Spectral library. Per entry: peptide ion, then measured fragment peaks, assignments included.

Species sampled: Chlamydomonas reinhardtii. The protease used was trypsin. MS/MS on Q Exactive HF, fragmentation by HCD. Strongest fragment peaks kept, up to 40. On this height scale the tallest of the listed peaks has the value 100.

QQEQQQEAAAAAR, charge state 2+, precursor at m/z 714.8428
175.119	27	y1
182.934	8	?
195.077	10	?
202.744	8	?
212.103	9	?
213.023	35	?
213.055	50	?
213.075	32	?
240.098	85	b2-NH3
246.157	39	y2
257.125	22	b2
258.108	32	int. QE
302.765	9	?
317.193	48	y3
351.131	17	?
352.113	8	?
368.155	23	b3-H2O
369.139	50	b3-NH3
386.166	26	b3
388.232	55	y4
459.269	60	y5
494.229	8	?
497.198	21	b4-NH3
514.227	10	b4
530.307	70	y6
549.923	9	?
608.224	9	?
625.255	30	b5-NH3
650.322	16	?
659.345	80	y7
696.311	9	?
753.309	16	?
759.019	8	?
770.383	16	y8-NH3
787.407	100	y8
882.350	24	?
897.444	9	?
898.434	22	y9-NH3
915.467	65	y9
1043.509	11	?
Estimated confidence: confident, 99%